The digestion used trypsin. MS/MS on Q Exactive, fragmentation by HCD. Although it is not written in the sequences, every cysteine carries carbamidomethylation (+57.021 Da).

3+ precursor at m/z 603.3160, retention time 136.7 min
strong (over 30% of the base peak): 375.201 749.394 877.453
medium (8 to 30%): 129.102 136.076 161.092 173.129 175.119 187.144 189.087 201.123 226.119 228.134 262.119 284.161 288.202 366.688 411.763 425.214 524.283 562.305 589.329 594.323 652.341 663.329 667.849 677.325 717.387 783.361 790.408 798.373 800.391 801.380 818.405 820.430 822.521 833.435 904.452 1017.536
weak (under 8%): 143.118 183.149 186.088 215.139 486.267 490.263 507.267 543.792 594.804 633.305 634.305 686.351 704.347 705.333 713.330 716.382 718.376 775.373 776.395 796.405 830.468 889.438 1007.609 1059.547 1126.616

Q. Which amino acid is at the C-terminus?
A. R (arginine).

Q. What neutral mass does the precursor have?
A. First m/z − 1.00728, then × 3: 1806.926 Da.

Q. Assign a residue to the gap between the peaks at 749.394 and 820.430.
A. The distance between the peaks is 71.036, which fits the residue mass of alanine (A), 71.037.

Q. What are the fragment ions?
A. 175.12: y1 +R | 425.21: y3 +SY | 524.28: y4 +V | 652.34: y5 +Q | 749.39: y6 +P | 375.20: y6++ | 820.43: y7 +A | 877.45: y8 +G | 818.41: b7 | 1059.55: b10 +IGA | 366.69: y6-NH3++ | 543.79: y10-H2O++ | 486.27: b4-H2O | 686.35: b6-H2O | 800.39: b7-H2O | 801.38: b7-NH3 | 790.41: a7 | 186.09: int. AN | 226.12: int. PQ | 228.13: int. NI | 136.08: imm(Y)

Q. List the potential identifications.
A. EFKVEANIGAPQVSYR, 99%